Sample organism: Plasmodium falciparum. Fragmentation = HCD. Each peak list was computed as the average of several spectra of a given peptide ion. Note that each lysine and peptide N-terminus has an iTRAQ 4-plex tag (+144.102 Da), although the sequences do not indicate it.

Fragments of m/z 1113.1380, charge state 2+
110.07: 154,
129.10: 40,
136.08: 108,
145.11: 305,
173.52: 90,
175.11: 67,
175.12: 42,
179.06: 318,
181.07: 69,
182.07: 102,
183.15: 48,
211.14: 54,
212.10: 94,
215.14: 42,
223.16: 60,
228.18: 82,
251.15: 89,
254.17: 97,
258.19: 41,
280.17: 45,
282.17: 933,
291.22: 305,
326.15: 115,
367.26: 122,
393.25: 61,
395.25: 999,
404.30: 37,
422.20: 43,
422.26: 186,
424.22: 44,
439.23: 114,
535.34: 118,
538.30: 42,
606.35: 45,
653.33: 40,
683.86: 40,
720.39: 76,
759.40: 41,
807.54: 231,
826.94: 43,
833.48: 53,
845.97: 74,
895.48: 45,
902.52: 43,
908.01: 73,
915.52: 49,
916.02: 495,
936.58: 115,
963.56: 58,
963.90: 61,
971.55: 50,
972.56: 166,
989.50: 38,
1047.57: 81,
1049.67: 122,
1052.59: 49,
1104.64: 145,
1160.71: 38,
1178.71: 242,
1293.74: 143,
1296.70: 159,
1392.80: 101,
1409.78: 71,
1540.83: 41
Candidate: HIPNNLVDELEKLMK (99%)
Mods: only the fixed ones; Elemental formula: C91[13C]9H169N24[15N]3O27S; Protein: Cytoadherence-linked asexual protein 3.1 (CLAG3.1, O77310); Residues the ladder does not order: P3-N4
Identified fragments:
110.07  immonium H
145.11  whole tag
183.15  int. IP-CO
211.14  int. IP
212.10  int. PN
254.17  a1
282.17  b1
291.22  y1
326.15  int. PNN
367.26  a2
395.25  b2
422.26  y2
439.23  int. IPNN
535.34  y3
538.30  int. PNNLV
606.35  b4
653.33  int. PNNLVD
720.39  b5
807.54  y4
833.48  b6
845.97  b12++
902.52  b13++
915.52  b7-NH3
916.02  y13++
936.58  y5
963.56  y14-H2O++
972.56  y14++
1047.57  b8
1049.67  y6
1104.64  prec-NH3++
1160.71  y7-H2O
1178.71  y7
1293.74  y8
1392.80  y9